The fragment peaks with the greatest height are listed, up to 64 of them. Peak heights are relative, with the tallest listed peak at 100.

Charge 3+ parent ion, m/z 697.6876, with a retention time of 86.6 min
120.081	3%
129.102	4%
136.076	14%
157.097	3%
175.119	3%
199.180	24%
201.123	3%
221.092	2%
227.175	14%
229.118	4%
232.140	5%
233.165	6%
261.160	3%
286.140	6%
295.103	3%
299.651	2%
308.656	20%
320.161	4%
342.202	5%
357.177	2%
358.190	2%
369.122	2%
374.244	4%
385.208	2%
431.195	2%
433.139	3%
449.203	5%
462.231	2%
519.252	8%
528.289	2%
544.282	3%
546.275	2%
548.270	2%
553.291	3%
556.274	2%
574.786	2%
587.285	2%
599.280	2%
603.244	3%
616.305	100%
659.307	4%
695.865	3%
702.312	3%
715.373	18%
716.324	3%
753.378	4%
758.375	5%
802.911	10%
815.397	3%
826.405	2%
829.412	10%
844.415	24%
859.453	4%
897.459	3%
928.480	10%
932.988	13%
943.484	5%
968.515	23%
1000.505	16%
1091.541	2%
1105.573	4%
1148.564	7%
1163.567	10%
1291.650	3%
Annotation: 616.305 [y_6], 844.415 [y_8], 199.180 [a_2], 308.656 [y_6^2+], 715.373 [y_7], 1000.505 [y_10], 136.076 [imm(Y)], 227.175 [b_2], 928.480 [b_9], 829.412 [b_8], 1163.567 [y_11], 519.252 [y_5], 1148.564 [b_11], 286.140 [int ADV], 758.375 [b_7], 449.203 [int YGVE], 342.202 [b_3], 943.484 [y_9], 232.140 [y_2], 229.118 [int LD], 320.161 [int VYG], 129.102 [int GV-CO], 659.307 [b_6], 157.097 [int GV], 175.119 [y_1], 201.123 [int LD-CO], 433.139 [int DMAD], 544.282 [b_5], 1091.541 [b_10], 431.195 [int LDMA], 221.092 [int YG], 599.280 [y_6-NH3], 358.190 [y_7^2+], 299.651 [y_6-H2O^2+], 826.405 [y_8-H2O], 357.177 [int ADVA], 385.208 [int DVAV], 462.231 [y_4]
Peptide call: LLDMADVAVYGVEVPGTEGR
Confidence: almost certain
Modified residues: none | Monoisotopic mass: 2090.0354 Da | Matched intensity: 76% | Protein: Long-chain fatty acid transport protein 4 (SLC27A4, Q6P1M0) | Protein positions: 528-547 | Neutral mass: 2090.041 Da | Order not shown by the fragments: M4-A5, T17-E18

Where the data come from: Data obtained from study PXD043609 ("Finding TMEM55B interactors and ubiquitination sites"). Sample from Homo sapiens. Conditions of this sample: strain: U2OS; material: cells; genotype: overexpression of TMEM55B-GFP; extract: GFP immunoprecipitation, gel bands. Proteolysis was carried out with trypsin. Instrument = Orbitrap Fusion Lumos; fragmentation = HCD.